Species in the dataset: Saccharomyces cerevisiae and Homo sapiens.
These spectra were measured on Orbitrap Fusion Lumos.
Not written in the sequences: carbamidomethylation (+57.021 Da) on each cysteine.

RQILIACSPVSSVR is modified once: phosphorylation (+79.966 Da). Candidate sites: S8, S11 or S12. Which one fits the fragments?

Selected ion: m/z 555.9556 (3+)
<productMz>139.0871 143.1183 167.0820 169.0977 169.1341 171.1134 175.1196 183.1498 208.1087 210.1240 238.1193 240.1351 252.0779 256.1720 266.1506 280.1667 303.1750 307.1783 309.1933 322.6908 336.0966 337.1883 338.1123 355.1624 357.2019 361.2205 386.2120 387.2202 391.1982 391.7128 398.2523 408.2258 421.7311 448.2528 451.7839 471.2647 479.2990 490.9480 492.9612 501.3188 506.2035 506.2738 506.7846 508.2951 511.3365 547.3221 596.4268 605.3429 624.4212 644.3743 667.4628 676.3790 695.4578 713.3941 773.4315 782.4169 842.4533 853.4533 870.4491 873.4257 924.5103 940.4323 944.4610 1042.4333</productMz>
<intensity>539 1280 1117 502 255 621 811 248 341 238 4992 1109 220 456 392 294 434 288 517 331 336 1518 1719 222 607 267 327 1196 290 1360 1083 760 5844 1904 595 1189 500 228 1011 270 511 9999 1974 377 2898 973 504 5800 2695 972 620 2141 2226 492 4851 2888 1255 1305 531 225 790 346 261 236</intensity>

What is seen for y4 at 448.2528, y5 at 547.3221 and y6 at 644.3743 fits S8 and does not fit S11. A modification at S8 accounts for y4 at 448.2528, y5 at 547.3221 and y6 at 644.3743, whereas one at S12 does not. The modified site is S8, giving RQILIACS[+79.9663]PVSSVR.

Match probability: 99%
Annotation:
m/z 175.1196: y1
m/z 256.1720: b4^2
m/z 322.6908: y6^2
m/z 357.2019: y7-H3PO4^2
m/z 361.2205: y3
m/z 398.2523: b3
m/z 448.2528: y4
m/z 511.3365: b4
m/z 547.3221: y5
m/z 596.4268: a5
m/z 624.4212: b5
m/z 644.3743: y6
m/z 667.4628: a6
m/z 695.4578: b6
m/z 713.3941: y7-H3PO4
m/z 873.4257: y8-H3PO4
m/z 924.5103: b8-H3PO4
m/z 944.4610: y9-H3PO4
m/z 1042.4333: y9